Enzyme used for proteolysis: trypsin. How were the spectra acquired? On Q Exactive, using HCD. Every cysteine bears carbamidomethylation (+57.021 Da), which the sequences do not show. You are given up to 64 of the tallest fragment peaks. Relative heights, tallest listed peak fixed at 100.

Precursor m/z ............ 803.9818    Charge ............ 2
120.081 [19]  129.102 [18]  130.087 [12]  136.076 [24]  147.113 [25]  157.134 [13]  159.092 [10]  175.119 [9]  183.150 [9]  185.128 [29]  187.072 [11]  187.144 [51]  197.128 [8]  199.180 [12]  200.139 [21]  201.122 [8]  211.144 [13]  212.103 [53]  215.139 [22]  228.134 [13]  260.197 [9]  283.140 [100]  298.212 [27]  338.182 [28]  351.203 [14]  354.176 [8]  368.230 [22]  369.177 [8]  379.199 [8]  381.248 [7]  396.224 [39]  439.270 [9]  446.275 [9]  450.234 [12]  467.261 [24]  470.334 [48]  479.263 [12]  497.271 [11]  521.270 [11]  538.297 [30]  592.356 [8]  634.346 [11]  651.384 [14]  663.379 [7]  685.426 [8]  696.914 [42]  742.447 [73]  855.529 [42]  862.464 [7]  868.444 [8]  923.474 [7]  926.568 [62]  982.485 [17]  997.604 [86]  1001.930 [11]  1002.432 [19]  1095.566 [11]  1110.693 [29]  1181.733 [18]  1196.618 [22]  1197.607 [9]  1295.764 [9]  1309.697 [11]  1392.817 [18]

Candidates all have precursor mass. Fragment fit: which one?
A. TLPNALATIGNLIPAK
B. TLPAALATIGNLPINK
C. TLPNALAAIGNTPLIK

C (TLPNALAAIGNTPLIK). b and y ions with a match: 10 for A, 5 for B and 15 for C.

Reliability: 0.99
Identified fragments:
129.102  y1-18
130.087  y1-17
147.113  y1
183.150  int. LP-28
187.144  a2
197.128  b2-18
211.144  int. LP
212.103  int. PN
215.139  b2
260.197  y2
283.140  int. PNA
396.224  int. LPNA
467.261  int. PNALA
470.334  y4
479.263  b5-18
497.271  b5
538.297  int. PNALAA
663.379  b7-18
685.426  y6
696.914  y14^2
742.447  y7
855.529  y8
926.568  y9
997.604  y10
1110.693  y11
1181.733  y12
1295.764  y13
1392.817  y14
Likely interfering peptide: AIIITINSFGTELSK, 2+, precursor 803.96. Ions: b2 185.128, b3 298.212, y8 868.444, y9 982.485, y10 1095.566, y11 1196.618, y12 1309.697